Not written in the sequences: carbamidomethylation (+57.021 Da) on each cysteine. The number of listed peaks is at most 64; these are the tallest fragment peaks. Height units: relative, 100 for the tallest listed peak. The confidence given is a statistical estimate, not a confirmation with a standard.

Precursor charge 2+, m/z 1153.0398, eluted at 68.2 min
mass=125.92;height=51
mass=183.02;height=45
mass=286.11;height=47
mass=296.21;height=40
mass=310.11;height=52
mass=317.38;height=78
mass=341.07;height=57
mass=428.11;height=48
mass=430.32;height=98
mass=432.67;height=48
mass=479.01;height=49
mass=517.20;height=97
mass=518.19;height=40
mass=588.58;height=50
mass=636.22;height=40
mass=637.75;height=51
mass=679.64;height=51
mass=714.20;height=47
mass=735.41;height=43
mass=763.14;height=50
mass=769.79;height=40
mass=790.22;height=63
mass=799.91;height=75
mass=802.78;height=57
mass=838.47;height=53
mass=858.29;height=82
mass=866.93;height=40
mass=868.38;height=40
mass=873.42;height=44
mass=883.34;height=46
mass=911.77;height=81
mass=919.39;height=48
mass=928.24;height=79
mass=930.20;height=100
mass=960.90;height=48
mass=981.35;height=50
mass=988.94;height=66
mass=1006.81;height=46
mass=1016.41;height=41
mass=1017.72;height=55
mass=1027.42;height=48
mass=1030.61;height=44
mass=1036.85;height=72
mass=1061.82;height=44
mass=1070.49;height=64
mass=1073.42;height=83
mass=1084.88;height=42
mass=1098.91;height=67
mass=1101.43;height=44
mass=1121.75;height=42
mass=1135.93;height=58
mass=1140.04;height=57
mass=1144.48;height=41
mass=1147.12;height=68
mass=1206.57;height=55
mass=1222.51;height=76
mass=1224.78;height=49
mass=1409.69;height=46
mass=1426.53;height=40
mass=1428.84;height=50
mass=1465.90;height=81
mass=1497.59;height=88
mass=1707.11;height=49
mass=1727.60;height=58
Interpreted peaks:
- 317.38: y3 or b3
- 430.32: y4
- 517.20: y5
- 518.19: y5 iso1
- 735.41: y7
- 790.22: b7-H2O
- 919.39: b9-NH3
- 1121.75: y10
- 1222.51: y11
- 1426.53: y13
- 1497.59: y14
Peptide: TNTDFDNAGFTQEEFASLLGK (0.99)
Modifications: none; Chemical formula: C101H149N25O37; Precursor mass error: +4.5 ppm; Matched intensity: 20%; Bonds covered: 7 of 20; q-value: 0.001; Neutral mass: 2304.065 Da

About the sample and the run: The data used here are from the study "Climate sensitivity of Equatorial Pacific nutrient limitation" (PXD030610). 100–120 l seawater filtered on 3 µm and 0.2 µm filters; SDS/HEPES extraction, magnetic bead (SP3) cleanup, trypsin digestion; C18 nanoLC, 100-min gradient, Orbitrap Fusion DDA with ion-trap MS/MS; label-free spectral counting. Conditions of this sample: organism: marine plankton community; material: filtered near-surface seawater particles. The proteins had been digested by trypsin. The instrument used was Orbitrap Fusion. Fragments were measured at unit resolution, so match them within 0.5 m/z.